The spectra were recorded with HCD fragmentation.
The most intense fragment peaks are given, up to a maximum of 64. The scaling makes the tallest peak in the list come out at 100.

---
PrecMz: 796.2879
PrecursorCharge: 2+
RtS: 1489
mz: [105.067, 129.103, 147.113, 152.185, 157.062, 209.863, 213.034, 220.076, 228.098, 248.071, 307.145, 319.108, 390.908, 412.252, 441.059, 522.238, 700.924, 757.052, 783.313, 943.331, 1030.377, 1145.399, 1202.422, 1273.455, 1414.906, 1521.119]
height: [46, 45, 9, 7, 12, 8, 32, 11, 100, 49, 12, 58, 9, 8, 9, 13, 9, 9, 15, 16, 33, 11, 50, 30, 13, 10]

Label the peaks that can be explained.
129.103 y_1-H2O | 147.113 y_1 | 220.076 a_2 | 248.071 b_2 | 307.145 y_2 | 319.108 b_3 | 522.238 y_5 | 783.313 y_7 | 943.331 y_8 | 1030.377 y_9 | 1145.399 y_10 | 1202.422 y_11 | 1273.455 y_12

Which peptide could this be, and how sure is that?
1. SC(+57.02)AAGDSC(+57.02)TC(+57.02)AGSC(+57.02)K - 0.99